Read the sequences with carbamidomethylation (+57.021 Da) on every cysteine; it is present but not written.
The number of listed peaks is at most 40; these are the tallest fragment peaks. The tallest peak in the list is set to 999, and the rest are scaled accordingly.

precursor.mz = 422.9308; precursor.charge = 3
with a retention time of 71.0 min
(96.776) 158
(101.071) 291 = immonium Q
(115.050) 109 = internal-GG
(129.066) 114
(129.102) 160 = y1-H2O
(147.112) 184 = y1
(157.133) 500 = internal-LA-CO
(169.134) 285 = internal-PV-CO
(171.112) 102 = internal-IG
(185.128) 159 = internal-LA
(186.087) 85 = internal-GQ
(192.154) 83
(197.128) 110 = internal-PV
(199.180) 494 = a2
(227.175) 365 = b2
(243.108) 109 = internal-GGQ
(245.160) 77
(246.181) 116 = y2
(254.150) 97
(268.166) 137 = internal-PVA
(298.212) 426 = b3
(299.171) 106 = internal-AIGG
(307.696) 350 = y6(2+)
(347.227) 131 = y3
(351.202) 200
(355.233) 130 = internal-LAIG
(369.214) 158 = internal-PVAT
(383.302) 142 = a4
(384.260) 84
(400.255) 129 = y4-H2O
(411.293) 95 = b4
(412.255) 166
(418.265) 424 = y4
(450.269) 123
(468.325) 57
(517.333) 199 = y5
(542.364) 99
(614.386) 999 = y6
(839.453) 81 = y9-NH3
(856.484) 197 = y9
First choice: LLAIGGQPVATVK
Confidence: near certain, 99%
Molecular formula: C58H103N15O16; Matched intensity: 84%; Bonds covered: 9 of 12; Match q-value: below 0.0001; Protein match: Metalloregulation DNA-binding stress protein (mrgA, P37960); Location: 68-80; Organism: Bacillus subtilis; Precursor neutral mass: 1265.771 Da

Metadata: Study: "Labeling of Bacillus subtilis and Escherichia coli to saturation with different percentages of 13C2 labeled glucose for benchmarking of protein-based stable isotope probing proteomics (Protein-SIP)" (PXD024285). The study's record names Escherichia coli and Bacillus subtilis subsp. subtilis 6051-HGW. The sample: strain: ATCC 6051; material: cells; medium: Bacillus minimal medium with glucose; treatment: glucose-2-13C labeling; dose: 0% 13C2 glucose (natural abundance). Protease used: trypsin. Recorded with HCD fragmentation (instrument: Q Exactive Plus).